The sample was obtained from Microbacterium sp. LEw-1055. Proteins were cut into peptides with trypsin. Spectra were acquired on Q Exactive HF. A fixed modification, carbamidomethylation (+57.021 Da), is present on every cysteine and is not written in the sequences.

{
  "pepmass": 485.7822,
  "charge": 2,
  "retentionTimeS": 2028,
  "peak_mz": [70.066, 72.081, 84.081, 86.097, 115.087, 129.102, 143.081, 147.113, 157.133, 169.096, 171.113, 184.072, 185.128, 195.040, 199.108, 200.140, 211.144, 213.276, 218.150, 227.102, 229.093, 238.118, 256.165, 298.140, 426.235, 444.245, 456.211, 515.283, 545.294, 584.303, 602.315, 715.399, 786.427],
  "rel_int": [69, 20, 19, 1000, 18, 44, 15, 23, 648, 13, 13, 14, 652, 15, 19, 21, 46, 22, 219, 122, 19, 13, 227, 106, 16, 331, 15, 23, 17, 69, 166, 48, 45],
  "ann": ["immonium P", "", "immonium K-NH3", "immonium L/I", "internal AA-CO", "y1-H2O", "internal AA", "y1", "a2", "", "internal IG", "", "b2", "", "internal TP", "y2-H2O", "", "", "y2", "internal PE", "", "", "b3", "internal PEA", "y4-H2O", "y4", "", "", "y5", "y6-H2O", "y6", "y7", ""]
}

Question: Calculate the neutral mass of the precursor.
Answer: 969.550 Da, found by subtracting 1.00728 from the m/z and multiplying the difference by 2.

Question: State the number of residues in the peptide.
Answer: Residues: 10.

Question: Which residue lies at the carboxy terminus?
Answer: K, that is, lysine.

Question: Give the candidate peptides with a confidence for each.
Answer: LAAIGTPEAK
How sure: very strong
Other candidates: none in contention